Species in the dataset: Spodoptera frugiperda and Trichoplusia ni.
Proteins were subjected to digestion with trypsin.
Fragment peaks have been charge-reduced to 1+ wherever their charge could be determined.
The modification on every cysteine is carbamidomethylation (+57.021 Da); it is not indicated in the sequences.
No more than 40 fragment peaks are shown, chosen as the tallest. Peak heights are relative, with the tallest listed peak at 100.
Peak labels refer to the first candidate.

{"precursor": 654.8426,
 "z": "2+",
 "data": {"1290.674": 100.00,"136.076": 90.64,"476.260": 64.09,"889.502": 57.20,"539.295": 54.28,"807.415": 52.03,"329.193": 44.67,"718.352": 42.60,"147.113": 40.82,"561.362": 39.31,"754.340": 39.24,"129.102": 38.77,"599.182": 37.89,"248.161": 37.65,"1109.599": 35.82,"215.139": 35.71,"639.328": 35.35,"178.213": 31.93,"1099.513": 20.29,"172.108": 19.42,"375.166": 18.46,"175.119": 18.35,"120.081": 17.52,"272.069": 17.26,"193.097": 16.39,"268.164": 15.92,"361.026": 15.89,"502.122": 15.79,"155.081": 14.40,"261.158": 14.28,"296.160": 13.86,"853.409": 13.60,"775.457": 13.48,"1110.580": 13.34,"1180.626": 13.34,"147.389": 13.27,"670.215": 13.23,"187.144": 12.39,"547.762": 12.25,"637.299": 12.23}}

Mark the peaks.
  147.113 y1 +K
  248.161 y2 +T
  561.362 y5 +SLL
  775.457 y7 +DV
  889.502 y8 +N
  1180.626 y11 +AGY
  129.102 y1-H2O
  172.108 a2
  136.076 imm Y

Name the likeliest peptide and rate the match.
* QAGYNDVSLLTK, 0.99

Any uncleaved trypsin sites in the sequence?
Zero missed sites.

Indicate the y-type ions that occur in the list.
y1, y2, y5, y7, y8 and y11.